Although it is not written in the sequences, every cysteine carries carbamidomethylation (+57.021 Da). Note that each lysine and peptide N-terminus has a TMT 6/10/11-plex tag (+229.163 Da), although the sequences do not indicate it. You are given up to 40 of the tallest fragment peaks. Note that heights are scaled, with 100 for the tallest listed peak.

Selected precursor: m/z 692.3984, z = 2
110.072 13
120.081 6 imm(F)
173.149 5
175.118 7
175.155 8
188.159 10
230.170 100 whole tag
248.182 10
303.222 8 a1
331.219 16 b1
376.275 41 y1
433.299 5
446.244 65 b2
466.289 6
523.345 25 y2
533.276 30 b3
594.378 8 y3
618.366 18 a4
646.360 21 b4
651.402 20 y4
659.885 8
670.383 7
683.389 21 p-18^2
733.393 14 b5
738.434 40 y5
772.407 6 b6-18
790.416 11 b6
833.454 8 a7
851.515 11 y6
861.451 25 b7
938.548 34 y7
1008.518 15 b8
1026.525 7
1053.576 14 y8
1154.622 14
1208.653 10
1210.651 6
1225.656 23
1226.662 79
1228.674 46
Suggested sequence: TDSISGAFK
How sure: 99%
Elemental formula: C56[13C]8H104N12[15N]2O19
Precursor error: +0.8 ppm
Matched intensity: 68%
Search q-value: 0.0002
Residues whose order the peaks leave open: none

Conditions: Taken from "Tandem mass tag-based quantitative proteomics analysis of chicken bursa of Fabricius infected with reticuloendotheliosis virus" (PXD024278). Organism of origin: Gallus gallus. Protease for the digest: trypsin. MS/MS on Q Exactive Plus, fragmentation by HCD.